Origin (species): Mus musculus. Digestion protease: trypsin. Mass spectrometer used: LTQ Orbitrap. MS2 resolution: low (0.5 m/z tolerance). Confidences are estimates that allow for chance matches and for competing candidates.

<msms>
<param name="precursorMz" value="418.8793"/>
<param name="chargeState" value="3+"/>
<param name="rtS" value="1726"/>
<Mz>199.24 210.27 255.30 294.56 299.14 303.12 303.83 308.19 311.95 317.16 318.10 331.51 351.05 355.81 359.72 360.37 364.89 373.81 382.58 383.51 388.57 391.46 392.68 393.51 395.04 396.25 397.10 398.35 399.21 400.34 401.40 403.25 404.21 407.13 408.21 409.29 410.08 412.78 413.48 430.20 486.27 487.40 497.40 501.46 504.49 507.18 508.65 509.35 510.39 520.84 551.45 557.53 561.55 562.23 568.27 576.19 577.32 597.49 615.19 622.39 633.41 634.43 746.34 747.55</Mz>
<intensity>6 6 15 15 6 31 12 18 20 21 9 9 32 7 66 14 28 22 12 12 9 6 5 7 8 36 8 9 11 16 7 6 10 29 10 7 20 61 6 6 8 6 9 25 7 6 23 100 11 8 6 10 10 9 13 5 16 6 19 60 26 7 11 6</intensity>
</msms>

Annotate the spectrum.
y3 +NEK(+6.02) (396.25) | y4 +I (509.35) | y4^2 (255.30) | y5 +I (622.39) | y5^2 (311.95) | y8^2 +HSF (497.40) | y9^2 +C(+57.02) (577.32) | b3 +TC(+57.02)H (399.21) | b4 +S (486.27) | b5 +F (633.41) | b5^2 (317.16) | b6 +I (746.34) | b6^2 (373.81) | b7^2 +I (430.20) | b6-H2O^2 (364.89) | parent-H2O^3 (412.78) | y3+i (397.10) | y4+i (510.39) | b5+i (634.43)

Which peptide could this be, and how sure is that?
TC(+57.02)HSFIINEK(+6.02)
Probability: 99%

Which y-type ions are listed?
y3, y4, y5, y8 and y9.

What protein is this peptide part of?
Eukaryotic translation initiation factor 3 subunit C (Eif3c, Q8R1B4), residues 749 to 758.